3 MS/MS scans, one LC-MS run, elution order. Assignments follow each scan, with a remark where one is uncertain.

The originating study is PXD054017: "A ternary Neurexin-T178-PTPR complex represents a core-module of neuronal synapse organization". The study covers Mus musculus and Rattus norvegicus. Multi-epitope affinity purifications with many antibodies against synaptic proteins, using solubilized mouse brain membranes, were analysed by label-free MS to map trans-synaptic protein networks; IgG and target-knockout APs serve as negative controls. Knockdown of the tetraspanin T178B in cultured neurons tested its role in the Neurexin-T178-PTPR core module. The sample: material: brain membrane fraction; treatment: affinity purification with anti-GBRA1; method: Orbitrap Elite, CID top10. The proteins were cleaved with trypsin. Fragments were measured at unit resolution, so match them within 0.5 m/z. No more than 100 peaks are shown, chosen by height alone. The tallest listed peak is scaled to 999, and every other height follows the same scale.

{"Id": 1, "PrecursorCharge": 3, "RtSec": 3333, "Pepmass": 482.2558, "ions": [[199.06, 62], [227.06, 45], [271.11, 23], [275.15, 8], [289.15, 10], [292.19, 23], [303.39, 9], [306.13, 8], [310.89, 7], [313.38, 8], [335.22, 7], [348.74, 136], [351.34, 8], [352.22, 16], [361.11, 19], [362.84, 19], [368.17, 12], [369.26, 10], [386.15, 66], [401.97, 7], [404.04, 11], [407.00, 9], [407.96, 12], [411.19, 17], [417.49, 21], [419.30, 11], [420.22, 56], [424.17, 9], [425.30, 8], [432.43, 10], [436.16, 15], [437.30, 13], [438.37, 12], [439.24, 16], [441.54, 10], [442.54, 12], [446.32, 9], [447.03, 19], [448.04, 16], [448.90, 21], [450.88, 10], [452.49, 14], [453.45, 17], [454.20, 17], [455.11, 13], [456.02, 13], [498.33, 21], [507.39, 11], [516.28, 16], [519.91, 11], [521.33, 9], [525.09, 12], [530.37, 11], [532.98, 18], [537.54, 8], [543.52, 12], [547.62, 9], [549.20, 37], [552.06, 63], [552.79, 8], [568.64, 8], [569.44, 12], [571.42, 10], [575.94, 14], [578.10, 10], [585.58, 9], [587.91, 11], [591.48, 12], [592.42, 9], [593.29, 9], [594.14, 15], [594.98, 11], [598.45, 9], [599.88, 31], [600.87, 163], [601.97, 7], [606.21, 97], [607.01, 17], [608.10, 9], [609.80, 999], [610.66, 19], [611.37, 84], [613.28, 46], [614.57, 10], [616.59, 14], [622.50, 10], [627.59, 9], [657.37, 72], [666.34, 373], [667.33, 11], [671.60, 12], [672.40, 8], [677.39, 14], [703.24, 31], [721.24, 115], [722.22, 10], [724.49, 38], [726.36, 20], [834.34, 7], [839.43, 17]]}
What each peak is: y3 +D[-18.0106]NR (386.15), y4 +Y (549.20), y5 +G (606.21), y6 +D (721.24), y10^2 (609.80), y11^2 +L (666.34), b2 +IL (227.06), b4 +DR (498.33), b5 +L (611.37), b6 +L (724.49), b7^2 +D (420.22), b8^2 +G (448.90), y2-18 (271.11), y6-18 (703.24), y10-18^2 (600.87), y11-18^2 (657.37), a2 (199.06), y5 iso1 (607.01), y6 iso1 (722.22)
ID: ILDRLLDGYD[-18.0106]NR, fairly confident
Explained intensity: 66%
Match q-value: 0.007

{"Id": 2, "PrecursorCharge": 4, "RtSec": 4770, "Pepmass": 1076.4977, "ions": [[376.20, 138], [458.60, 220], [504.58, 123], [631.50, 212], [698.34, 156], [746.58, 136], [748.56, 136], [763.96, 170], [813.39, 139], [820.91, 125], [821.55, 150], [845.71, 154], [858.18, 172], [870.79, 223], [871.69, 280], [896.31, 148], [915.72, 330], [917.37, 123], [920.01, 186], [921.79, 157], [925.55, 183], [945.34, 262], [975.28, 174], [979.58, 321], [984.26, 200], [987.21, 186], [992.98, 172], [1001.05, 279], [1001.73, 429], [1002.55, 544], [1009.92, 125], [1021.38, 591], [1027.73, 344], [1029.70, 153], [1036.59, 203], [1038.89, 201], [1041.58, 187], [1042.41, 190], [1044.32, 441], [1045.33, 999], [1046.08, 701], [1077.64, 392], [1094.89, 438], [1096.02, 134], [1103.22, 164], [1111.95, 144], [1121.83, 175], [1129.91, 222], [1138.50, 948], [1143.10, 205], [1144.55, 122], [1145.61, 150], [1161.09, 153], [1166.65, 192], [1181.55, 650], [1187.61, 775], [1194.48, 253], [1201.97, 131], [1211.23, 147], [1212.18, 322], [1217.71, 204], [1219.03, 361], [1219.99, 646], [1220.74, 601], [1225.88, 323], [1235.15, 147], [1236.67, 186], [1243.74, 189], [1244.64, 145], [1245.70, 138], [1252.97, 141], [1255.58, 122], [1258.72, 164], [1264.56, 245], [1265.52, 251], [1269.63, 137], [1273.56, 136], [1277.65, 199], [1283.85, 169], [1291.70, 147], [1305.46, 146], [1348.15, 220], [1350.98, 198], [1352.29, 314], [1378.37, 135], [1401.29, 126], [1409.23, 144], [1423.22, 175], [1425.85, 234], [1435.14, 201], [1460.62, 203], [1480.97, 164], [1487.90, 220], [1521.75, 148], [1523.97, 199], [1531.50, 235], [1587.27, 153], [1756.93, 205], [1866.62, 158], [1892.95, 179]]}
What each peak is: y8 (915.72), y14^2 (820.91), y17^2 +NFV (1001.05), y21^2 (1219.03), y21^3 (813.39), b3 +FVE (376.20), b6 +GVV (631.50), b11 (1144.55), b12 +V (1243.74), b12 iso1 (1244.64)
ID: FVEGVVDPEDGVSGTDFDYSVSNFVDNLYGYPEGKDTLR via the M+1 peak, leaning

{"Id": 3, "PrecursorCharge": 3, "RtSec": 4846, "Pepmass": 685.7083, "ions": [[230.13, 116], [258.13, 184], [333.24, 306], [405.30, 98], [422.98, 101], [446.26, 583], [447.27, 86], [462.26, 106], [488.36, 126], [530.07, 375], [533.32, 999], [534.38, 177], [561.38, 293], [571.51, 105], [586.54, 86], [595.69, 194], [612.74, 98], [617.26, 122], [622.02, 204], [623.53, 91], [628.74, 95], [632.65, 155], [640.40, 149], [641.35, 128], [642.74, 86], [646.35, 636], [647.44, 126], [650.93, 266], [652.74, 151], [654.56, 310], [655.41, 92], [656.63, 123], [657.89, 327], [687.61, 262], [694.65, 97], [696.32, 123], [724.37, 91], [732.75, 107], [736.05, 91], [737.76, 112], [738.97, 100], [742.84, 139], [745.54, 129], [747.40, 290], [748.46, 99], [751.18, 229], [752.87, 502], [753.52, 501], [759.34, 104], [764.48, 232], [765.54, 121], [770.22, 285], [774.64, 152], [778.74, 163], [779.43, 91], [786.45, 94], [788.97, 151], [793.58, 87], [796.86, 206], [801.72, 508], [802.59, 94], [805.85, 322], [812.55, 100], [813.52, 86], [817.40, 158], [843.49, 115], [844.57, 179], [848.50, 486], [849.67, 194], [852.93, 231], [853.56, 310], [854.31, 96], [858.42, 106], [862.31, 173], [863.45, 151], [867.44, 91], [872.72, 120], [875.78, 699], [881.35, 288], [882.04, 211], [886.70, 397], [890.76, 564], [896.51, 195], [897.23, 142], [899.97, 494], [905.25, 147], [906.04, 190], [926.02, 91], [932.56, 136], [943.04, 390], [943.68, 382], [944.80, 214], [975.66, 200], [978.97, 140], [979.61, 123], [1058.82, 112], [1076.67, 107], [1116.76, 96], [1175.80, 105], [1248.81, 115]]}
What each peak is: y3 +SAR (333.24), y4 +I (446.26), y5 +S (533.32), y6 +L (646.35), y7 +T (747.40), y8 +T (848.50), y9 +M (979.61), y17^2 (899.97), b2 +[+57.0215]-TV (258.13), b3 +F (405.30), b4 +G (462.26), b5 +V (561.38), b9 (975.66), b9^2 (488.36), b10 +T (1076.67), b15^2 (805.85), b10-18^2 (530.07), b14-18^2 (752.87), a2 (230.13), y4 iso1 (447.27), y5 iso1 (534.38), y6 iso1 (647.44), y7 iso1 (748.46), y8 iso1 (849.67)
ID: [+57.0215]-TVFGVTTVLTMTTLSISAR, leaning